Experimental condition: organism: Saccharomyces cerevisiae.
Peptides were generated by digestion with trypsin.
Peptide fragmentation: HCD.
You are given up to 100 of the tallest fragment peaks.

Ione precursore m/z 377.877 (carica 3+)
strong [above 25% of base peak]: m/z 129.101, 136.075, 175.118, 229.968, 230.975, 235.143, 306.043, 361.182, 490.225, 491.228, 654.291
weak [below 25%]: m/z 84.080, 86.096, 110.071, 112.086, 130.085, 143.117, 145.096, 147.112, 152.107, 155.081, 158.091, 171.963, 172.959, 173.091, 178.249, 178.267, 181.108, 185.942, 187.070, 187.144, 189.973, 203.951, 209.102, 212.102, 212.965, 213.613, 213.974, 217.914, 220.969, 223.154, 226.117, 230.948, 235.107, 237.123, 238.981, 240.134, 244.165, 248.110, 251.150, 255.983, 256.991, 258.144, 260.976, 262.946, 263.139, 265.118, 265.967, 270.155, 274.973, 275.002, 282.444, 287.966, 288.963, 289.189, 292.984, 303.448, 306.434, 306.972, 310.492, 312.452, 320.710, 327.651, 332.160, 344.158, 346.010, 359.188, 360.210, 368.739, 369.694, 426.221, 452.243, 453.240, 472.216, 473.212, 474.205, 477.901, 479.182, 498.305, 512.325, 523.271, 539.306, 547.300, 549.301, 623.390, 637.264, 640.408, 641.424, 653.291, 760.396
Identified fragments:
- K-NH3 immonium, 84.080
- y1-H2O, 129.101
- y1-NH3, 130.085
- Y immonium, 136.075
- y3^2, 145.096
- y1, 147.112
- b2-H2O, 155.081
- b2, 173.091
- b3-H2O, 226.117
- b5^2, 235.143
- y3, 289.189
- y4, 452.243
- y5, 549.301
- y7, 760.396
Peptide: TAAKPNPYAAK
Assignment confidence: leaning, 80%
Runners-up: something else [doubtful, 20%]
Neutral mass: 1130.609 Da